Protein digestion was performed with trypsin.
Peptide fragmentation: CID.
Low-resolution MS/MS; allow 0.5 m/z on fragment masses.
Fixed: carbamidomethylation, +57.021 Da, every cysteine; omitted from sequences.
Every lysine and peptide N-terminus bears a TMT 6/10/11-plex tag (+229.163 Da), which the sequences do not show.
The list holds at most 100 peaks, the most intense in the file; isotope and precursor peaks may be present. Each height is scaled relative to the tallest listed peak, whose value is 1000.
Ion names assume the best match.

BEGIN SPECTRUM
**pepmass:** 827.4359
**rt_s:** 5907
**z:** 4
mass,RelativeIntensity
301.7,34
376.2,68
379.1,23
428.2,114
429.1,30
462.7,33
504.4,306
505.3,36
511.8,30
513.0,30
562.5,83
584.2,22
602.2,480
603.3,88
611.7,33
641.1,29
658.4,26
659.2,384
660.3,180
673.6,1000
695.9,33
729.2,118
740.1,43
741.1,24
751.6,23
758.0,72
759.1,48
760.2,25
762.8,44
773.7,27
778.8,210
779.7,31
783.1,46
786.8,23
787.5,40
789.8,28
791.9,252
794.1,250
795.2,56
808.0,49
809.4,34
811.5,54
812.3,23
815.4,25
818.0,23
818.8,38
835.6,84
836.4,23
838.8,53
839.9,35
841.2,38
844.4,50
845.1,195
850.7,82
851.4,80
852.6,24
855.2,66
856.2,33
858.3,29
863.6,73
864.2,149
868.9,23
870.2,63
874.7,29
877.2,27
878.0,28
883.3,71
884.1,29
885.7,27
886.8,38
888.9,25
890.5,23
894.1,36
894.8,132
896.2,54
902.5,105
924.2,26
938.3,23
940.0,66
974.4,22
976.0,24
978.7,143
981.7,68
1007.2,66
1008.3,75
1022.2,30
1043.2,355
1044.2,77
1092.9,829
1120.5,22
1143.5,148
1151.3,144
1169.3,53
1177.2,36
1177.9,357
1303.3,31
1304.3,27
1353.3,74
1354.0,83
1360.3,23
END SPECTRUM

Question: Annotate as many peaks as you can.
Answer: 376.2 (y1), 428.2 (y6(2+)), 562.5 (y8(2+)), 602.2 (y3), 603.3 (y3 M+1), 659.2 (y4), 660.3 (y4 M+1), 673.6 (b9(2+)), 851.4 (b12(2+)), 894.8 (b13(2+)), 978.7 (b15(2+)), 1043.2 (b16(2+)), 1092.9 (b17(2+)), 1143.5 (b18(2+)), 1151.3 (y17-H2O(2+)), 1177.9 (b19-H3PO4(2+))

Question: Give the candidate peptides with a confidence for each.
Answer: GEAMATVVKPEESPAEVTS[+79.9663]PVGPEK, probability 98%

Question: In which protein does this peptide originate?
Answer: SR-related and CTD-associated factor 4 (Scaf4, Q7TSH6), residues 1149 to 1173.

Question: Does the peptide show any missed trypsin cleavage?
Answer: There are none.

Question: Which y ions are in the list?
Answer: y1, y3, y4, y6 and y8.

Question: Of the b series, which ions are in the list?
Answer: b9, b12, b13, b15, b16, b17 and b18.